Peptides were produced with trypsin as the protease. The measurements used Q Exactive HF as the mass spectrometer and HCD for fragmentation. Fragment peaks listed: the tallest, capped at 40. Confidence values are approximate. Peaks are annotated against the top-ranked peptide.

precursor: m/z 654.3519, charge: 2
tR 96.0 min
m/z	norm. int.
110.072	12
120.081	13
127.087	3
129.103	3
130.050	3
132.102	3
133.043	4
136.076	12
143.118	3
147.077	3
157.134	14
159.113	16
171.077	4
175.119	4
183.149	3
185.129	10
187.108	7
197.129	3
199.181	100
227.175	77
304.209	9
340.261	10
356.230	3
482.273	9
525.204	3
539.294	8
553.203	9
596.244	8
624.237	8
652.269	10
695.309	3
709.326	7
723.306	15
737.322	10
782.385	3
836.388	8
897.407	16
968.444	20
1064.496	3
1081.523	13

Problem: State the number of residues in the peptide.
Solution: Number of residues: 13.

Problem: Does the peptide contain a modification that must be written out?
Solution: None.

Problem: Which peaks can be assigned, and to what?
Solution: immonium H = 110.07 | y1+ = 132.10 | int LA-CO = 157.13 | int LA = 185.13 | a2+ = 199.18 | b2+ = 227.18 | b3+ = 340.26 | y5+ = 482.27 | y6+ = 539.29 | y8+ = 782.39 | y9+ = 897.41 | y10+ = 968.44 | y11-NH3+ = 1064.50 | y11+ = 1081.52

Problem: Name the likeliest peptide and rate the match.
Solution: LLLADENGHVGGL (99%)

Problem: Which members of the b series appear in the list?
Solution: b2 and b3.

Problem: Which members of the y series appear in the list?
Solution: y1, y5, y6, y8, y9, y10 and y11.

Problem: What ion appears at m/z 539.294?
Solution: You are looking at y6+ at m/z 539.294, which corresponds to the last 6 residues (GHVGGL), charge 1+.

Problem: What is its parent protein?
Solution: Electrogenic aspartate/glutamate antiporter SLC25A12, mitochondrial (SLC25A12, O75746), residues 507 to 519.